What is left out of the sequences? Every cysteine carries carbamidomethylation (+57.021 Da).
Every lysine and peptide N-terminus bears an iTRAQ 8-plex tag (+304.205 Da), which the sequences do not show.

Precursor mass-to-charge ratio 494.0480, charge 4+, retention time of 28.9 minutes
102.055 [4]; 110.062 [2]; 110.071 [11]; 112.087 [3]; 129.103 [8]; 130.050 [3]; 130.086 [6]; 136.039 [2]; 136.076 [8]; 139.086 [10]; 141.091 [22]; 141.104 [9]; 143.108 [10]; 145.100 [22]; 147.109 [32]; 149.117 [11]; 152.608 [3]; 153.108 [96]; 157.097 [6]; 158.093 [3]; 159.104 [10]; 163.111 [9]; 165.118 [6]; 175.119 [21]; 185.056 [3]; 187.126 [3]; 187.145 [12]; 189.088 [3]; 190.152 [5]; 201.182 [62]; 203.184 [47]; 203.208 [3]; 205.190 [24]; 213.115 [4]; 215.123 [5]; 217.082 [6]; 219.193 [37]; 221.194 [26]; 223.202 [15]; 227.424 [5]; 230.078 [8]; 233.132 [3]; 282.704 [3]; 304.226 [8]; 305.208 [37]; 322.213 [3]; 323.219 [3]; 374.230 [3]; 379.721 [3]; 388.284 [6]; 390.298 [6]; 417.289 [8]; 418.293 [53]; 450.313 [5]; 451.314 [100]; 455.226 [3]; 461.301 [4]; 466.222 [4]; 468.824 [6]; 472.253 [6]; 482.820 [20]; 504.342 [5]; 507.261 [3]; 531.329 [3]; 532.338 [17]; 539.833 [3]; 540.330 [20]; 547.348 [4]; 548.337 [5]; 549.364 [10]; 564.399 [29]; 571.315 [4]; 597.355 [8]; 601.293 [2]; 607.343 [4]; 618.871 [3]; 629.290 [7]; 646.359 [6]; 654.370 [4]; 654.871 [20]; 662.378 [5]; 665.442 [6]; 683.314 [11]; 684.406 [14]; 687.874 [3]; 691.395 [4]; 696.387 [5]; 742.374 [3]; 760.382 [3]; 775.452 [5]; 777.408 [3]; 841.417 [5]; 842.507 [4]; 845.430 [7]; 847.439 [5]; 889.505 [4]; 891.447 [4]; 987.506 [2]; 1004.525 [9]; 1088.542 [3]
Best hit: LNKDNDTLK
ID confidence: near certain, 99%
Not ruled out: none found
Modified residues: only the fixed ones | Precursor mass error: -4.7 ppm | Bond coverage: 8 of 8
Peak annotations: y2++ = 282.704; intact tag = 305.208; a1 = 390.298; b1 = 418.293; y1 = 451.314; b3++ = 482.820; a2 = 504.342; b4-H2O++ = 531.329; b2 = 532.338; b4++ = 540.330; y2 = 564.399; b5++ = 597.355; b6-NH3++ = 646.359; b6++ = 654.871; y3 = 665.442; b7-H2O++ = 696.387

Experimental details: Derived from Capra hircus. The digesting enzyme was trypsin. Data were collected on Q Exactive HF.